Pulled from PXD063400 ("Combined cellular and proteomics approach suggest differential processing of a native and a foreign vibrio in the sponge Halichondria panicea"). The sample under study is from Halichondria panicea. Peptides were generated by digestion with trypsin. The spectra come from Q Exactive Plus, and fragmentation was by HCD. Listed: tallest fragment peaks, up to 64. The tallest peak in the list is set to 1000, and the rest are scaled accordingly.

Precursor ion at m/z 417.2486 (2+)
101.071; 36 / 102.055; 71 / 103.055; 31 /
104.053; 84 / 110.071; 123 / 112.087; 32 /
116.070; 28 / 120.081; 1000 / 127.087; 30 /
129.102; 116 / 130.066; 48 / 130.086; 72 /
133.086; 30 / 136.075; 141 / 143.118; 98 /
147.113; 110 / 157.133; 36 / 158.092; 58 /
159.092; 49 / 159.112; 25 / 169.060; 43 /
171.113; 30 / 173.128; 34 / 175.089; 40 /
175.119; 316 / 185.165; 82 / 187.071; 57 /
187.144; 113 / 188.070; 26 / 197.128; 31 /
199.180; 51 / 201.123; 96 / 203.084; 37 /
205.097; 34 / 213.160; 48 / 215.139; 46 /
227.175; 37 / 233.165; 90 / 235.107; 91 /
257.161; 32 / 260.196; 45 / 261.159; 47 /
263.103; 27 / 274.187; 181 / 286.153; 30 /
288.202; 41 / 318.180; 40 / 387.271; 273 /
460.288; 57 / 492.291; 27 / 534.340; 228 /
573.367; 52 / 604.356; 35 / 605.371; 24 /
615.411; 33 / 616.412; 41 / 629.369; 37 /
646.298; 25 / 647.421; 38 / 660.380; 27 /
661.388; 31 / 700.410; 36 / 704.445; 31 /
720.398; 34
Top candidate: ADIFLVR
Confidence: secure
Modified residues: none; Formula: C39H64N10O10; Calculated mass: 832.4807 Da; Error: +2.3 ppm; Cleavages seen: 5 of 6; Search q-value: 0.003
What each peak is: Imm-R-NH3 at 112.087, Imm-F at 120.081, y1-NH3 at 158.092, b2-H2O at 169.060, y1 at 175.119, internal LV-CO at 185.165, b2 at 187.071, internal LV at 213.160, internal IF-CO at 233.165, y2-NH3 at 257.161, internal IF at 261.159, y2 at 274.187, y3 at 387.271, y4 at 534.340, y5 at 647.421